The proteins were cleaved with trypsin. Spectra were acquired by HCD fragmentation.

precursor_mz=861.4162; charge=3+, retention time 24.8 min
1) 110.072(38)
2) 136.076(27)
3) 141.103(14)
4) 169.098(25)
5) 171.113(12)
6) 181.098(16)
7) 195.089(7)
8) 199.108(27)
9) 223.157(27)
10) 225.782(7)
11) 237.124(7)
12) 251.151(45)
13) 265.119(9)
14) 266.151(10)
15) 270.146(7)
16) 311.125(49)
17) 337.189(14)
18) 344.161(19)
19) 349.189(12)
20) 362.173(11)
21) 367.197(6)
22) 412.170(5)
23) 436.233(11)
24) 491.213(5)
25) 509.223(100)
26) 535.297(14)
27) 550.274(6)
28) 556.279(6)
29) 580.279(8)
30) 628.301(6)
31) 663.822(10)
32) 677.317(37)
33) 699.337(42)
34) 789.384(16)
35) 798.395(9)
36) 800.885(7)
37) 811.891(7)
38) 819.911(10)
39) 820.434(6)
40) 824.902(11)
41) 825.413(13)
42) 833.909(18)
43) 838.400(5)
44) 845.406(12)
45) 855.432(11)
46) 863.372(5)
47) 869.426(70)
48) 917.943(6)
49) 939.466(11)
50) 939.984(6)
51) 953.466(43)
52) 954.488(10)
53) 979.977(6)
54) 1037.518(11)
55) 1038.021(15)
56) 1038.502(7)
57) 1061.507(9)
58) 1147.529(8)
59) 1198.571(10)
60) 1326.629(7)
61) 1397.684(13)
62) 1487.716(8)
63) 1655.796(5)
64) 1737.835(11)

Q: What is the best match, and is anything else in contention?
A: HLGGAVSSSQHHGAAPTAAPAPAPTYE
Reliability: 0.99

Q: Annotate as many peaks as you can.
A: immonium H = 110.072, immonium Y = 136.076, int(AP-CO) = 141.103, int(AP) = 169.098, int(LG) = 171.113, int(PT-H2O) = 181.098, int(HG) = 195.089, int(PT) = 199.108, a2 = 223.157, int(TY-CO) = 237.124, b2 = 251.151, int(TY) = 265.119, int(PAP) = 266.151, int(APT) = 270.146, y2 = 311.125, int(APAP) = 337.189, int(PTY-H2O) = 344.161, int(PTY) = 362.173, int(PAPT) = 367.197, y3 = 412.170, b5 = 436.233, y4-H2O = 491.213, y4 = 509.223, b6 = 535.297, b13(2+) = 628.301, b14(2+) = 663.822, y6 = 677.317, b15(2+) = 699.337, b17-H2O(2+) = 789.384, b17(2+) = 798.395, b18-H2O(2+) = 824.902, b18(2+) = 833.909, y8 = 845.406, b19(2+) = 869.426, b20(2+) = 917.943, b21(2+) = 953.466, b23(2+) = 1037.518, b23(2+) 13C = 1038.021, b11 = 1061.507, b12 = 1198.571, b14 = 1326.629, b15 = 1397.684, b19 = 1737.835